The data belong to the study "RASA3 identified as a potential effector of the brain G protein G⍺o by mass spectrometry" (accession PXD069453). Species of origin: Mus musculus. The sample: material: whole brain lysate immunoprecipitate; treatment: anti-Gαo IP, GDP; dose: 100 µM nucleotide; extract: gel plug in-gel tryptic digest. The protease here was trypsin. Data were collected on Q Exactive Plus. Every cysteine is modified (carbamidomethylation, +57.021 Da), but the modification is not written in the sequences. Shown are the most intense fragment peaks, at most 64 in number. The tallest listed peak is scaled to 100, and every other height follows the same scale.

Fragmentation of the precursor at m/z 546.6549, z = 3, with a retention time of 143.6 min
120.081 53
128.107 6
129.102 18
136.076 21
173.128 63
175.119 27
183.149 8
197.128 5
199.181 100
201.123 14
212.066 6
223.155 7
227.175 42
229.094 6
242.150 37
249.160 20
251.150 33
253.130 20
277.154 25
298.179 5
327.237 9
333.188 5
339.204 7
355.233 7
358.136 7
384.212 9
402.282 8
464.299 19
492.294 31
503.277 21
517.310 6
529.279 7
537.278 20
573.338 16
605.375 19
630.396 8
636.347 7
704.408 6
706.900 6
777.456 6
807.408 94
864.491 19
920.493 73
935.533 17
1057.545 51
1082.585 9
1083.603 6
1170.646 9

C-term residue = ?
It is arginine (R).

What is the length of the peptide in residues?
16 amino acid residues.

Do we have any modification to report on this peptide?
Nope.

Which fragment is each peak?
175.119 is y1 | 333.188 is y3 | 537.278 is y5 | 636.347 is y6 | 807.408 is y8 | 920.493 is y9 | 1057.545 is y10 | 529.279 is y10^2 | 1170.646 is y11 | 227.175 is b2 | 355.233 is b4 | 199.181 is a2 | 327.237 is a4 | 223.155 is int. LH-CO | 242.150 is int. LAG | 251.150 is int. LH | 120.081 is Imm-F

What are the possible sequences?
ILAGILHLGNVGFASR
Confidence: 99%
Runners-up: none

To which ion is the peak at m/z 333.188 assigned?
m/z 333.188 is assigned as y3, that is, the last 3 residues (ASR), charge 1+.

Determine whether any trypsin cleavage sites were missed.
There are none.